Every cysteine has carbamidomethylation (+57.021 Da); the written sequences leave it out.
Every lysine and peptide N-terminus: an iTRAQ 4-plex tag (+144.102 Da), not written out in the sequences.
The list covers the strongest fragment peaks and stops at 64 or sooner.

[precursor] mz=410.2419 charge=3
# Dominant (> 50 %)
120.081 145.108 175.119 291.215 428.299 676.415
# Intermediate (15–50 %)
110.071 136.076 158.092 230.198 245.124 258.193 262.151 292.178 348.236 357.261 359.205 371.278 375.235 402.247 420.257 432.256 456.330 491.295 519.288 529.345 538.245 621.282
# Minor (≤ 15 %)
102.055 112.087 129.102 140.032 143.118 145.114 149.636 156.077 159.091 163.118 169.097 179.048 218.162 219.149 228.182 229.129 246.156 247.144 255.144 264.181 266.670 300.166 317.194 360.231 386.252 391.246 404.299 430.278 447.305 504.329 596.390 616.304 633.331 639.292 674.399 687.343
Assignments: 175.119: y1 | 262.151: y2 | 375.235: y3 | 432.256: y4 | 519.288: y5 | 633.331: y6 | 258.193: b1 | 371.278: b2 | 428.299: b3 | 596.390: b5 | 158.092: y1-NH3 | 245.124: y2-NH3 | 616.304: y6-NH3 | 687.343: y7-NH3 | 230.198: a1 | 112.087: R-NH3 immonium | 145.108: whole tag
Sequence: LLGPANSGLSR
Confidence: secure
Formula: C50[13C]3H93N16[15N]O16 | Monoisotopic mass: 1227.7057 Da | Backbone bonds with an ion: 9 of 10 | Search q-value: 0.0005 | Source protein: Nucleoside diphosphate kinase homolog 7 (Nme7, Q9QXL8) | Measured neutral mass: 1227.704 Da | Residues the ladder does not order: P4-A5

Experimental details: Source organism: Mus musculus. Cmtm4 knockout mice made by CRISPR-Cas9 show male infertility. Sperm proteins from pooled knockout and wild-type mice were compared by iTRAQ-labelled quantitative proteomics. Experimental condition: material: sperm; itraq mix: Cmtm4 knockout and wild type. Cleaved with trypsin. What were the spectra measured on? Q Exactive.